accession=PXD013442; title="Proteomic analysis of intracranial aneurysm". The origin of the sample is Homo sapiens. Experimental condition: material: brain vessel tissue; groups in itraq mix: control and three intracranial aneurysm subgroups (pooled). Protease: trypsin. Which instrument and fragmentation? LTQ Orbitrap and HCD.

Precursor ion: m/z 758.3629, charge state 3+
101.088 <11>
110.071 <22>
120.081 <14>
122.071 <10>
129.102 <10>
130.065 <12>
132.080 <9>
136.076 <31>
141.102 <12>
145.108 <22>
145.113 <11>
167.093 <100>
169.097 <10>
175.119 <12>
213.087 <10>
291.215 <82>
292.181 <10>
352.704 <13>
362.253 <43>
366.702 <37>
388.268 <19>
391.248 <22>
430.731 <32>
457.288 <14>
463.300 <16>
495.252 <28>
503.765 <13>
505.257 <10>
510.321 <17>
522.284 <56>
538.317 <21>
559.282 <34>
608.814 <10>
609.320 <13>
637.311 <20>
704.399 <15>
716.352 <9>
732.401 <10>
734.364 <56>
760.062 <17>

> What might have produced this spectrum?
[iTRAQ4plex]-FVFH[Carbamidomethyl]QEQVYC[Carbamidomethyl]PDC[Carbamidomethyl]AK[iTRAQ4plex] 0.90

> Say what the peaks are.
110.071 (immonium H), 120.081 (immonium F), 136.076 (immonium Y), 213.087 (int. PD), 291.215 (y1), 292.181 (b1), 362.253 (y2), 366.702 (b4 2+), 391.248 (b2), 430.731 (b5 2+), 495.252 (b6 2+), 505.257 (y3-NH3), 510.321 (a3), 522.284 (y3), 538.317 (b3), 559.282 (b7 2+), 608.814 (b8 2+), 609.320 (b8 2+ isotope), 637.311 (y4), 704.399 (a4), 716.352 (y5-H2O), 732.401 (b4), 734.364 (y5)